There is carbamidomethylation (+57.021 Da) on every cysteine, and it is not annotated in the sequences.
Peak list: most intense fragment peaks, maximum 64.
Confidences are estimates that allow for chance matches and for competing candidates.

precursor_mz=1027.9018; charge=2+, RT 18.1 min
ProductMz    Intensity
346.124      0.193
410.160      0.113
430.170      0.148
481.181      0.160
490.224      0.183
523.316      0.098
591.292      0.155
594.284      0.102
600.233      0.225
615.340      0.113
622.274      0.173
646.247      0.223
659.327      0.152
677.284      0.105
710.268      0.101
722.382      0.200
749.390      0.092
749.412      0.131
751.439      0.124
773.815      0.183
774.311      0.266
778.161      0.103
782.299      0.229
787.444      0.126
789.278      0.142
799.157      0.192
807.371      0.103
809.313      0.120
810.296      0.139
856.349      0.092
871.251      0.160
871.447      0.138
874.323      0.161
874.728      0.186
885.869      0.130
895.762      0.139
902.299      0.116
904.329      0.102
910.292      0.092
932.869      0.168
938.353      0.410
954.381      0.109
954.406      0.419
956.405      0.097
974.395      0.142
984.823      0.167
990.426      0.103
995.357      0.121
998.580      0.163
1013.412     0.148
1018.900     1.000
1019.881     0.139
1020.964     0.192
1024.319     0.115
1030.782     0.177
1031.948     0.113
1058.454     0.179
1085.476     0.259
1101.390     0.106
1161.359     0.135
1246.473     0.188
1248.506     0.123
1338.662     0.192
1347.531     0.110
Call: ESEYHYEYTACDSTGSR - 99%
Modified residues: only the fixed ones
Monoisotopic mass: 2053.7960 Da
From protein: Endosome/lysosome-associated apoptosis and autophagy regulator 1 (ELAPOR1, Q6UXG2)
Residues: 51-67
Neutral mass: 2053.789 Da
Residues the ladder does not order: E1-E3, T9-A10, D12-R17
Peak identities:
m/z 346.124: b3+
m/z 430.170: internal EYH
m/z 490.224: y5-NH3+
m/z 622.274: y6+
m/z 646.247: b5+
m/z 773.815: y13++
m/z 774.311: y13++ isotope
m/z 782.299: y7+
m/z 809.313: b6+
m/z 938.353: b7+
m/z 954.381: y16-H2O++
m/z 954.406: y9+
m/z 1018.900: parent-H2O++

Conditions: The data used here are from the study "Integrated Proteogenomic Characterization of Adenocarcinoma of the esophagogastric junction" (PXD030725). Sample organism: Homo sapiens. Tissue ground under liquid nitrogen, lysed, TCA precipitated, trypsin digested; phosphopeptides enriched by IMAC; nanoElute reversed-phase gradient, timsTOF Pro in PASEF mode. The sample: material: esophagogastric junction tissue. enzyme=trypsin.